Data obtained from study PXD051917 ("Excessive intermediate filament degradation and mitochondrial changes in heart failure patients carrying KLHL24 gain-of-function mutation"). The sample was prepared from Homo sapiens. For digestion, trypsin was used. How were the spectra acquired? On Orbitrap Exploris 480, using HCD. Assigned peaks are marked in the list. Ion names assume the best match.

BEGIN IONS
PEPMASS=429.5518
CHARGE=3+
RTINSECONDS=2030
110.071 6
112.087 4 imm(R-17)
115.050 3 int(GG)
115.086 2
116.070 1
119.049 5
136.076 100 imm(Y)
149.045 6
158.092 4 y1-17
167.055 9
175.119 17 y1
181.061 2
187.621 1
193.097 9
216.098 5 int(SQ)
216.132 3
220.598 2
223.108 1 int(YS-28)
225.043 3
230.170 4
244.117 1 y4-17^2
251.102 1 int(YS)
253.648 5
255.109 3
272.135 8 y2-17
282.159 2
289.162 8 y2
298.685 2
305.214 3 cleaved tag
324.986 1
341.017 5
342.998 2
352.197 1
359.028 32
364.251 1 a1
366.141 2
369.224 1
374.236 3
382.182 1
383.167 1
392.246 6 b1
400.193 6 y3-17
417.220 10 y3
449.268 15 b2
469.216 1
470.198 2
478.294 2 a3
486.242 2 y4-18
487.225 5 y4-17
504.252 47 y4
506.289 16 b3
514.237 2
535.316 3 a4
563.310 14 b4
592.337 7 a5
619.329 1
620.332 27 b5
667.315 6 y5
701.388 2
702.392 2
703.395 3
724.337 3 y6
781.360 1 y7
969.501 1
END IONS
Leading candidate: (+304.21)-SGGGGYSQNR
Estimated confidence: 99%
Lower-ranked matches: -
Mods: a TMTpro tag on the N-terminus; Monoisotopic mass: 1285.6336 Da; Matched intensity: 71%; Cleavages seen: 9 of 9; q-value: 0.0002; Precursor neutral mass: 1285.634 Da